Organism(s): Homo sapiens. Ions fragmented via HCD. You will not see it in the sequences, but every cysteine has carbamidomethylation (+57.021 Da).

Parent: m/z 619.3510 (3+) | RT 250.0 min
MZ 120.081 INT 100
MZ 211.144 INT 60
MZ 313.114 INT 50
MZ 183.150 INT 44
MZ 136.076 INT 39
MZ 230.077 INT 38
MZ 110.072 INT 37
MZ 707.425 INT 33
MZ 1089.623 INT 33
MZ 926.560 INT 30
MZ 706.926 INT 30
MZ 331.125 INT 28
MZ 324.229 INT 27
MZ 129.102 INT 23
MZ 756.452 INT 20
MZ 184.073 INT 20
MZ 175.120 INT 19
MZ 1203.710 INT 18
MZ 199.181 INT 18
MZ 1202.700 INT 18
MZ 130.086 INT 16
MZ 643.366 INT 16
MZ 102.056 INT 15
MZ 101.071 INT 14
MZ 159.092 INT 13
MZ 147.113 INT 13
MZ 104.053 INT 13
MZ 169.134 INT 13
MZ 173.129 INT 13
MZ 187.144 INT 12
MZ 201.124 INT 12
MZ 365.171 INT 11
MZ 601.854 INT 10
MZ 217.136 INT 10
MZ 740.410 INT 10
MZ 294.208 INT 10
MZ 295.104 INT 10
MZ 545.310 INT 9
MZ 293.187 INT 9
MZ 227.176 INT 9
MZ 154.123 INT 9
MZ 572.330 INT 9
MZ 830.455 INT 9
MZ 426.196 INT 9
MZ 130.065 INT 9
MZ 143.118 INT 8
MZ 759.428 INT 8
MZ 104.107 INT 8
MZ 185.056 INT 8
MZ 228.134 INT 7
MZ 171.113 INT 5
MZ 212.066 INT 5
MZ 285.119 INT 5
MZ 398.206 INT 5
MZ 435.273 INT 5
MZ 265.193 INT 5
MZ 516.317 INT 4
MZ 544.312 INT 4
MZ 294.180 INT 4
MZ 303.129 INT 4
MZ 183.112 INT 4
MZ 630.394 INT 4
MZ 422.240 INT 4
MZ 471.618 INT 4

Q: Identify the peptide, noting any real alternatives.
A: DNTIPLLYGILAHFLR - 99%

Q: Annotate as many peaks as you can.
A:
| m/z | ion |
|---|---|
| 175.120 | y1 |
| 435.273 | y3 |
| 572.330 | y4 |
| 643.366 | y5 |
| 756.452 | y6 |
| 926.560 | y8 |
| 1089.623 | y9 |
| 545.310 | y9^2 |
| 1202.700 | y10 |
| 601.854 | y10^2 |
| 706.926 | y12^2 |
| 230.077 | b2 |
| 331.125 | b3 |
| 212.066 | b2-H2O |
| 313.114 | b3-H2O |
| 426.196 | b4-H2O |
| 303.129 | a3 |
| 143.118 | int GI-CO |
| 171.113 | int GI |
| 183.150 | int IP-CO |
| 199.181 | int LL-CO |
| 211.144 | int IP |
| 227.176 | int LL |
| 324.229 | int IPL |
| 544.312 | int PLLYG |
| 110.072 | immonium H |
| 120.081 | immonium F |
| 136.076 | immonium Y |
| 707.425 | y12^2 M+1 |
| 1203.710 | y10 M+1 |

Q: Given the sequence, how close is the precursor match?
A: A theoretical m/z of 619.3525 puts the error at -2.4 ppm.

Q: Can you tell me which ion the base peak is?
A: m/z 120.081 is labelled immonium F, which refers to the immonium ion of phenylalanine.